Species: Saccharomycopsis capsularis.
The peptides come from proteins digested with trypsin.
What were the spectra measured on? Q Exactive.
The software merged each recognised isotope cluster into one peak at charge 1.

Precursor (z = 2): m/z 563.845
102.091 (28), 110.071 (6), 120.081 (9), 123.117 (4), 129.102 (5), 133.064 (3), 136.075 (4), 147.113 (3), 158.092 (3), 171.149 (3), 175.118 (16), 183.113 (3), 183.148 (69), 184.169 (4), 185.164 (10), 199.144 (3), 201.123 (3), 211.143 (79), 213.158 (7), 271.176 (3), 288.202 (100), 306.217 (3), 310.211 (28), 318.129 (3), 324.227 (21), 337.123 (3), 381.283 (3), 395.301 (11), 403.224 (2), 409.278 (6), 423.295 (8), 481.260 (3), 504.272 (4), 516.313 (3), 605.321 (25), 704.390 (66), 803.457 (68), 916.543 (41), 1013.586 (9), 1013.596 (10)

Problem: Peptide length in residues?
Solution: A total of 10 residues.

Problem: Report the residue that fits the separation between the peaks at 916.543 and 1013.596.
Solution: Taking the difference yields 97.053, in agreement with proline (P), residue mass 97.053.

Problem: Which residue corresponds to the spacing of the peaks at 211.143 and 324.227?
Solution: The separation is 113.084, consistent with leucine or isoleucine (L/I) at residue mass 113.084.

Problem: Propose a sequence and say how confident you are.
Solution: LPLVVTTDLR
Est. probability: 99%

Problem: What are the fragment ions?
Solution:
| m/z | ion |
|---|---|
| 175.118 | y1 |
| 288.202 | y2 |
| 403.224 | y3 |
| 504.272 | y4 |
| 605.321 | y5 |
| 704.390 | y6 |
| 803.457 | y7 |
| 916.543 | y8 |
| 1013.596 | y9 |
| 211.143 | b2 |
| 324.227 | b3 |
| 423.295 | b4 |
| 158.092 | y1-NH3 |
| 271.176 | y2-NH3 |
| 306.217 | b3-H2O |
| 183.148 | a2 |
| 395.301 | a4 |
| 171.149 | int(VV-CO) |
| 183.113 | int(VT-H2O) |
| 185.164 | int(LV-CO) |
| 199.144 | int(VV) |
| 201.123 | int(VT) |
| 213.158 | int(LV) |
| 310.211 | int(PLV) |
| 318.129 | int(TTD) |
| 409.278 | int(PLVV) |

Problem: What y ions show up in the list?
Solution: y1, y2, y3, y4, y5, y6, y7, y8 and y9.

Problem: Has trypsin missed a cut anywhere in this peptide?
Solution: No missed cleavages.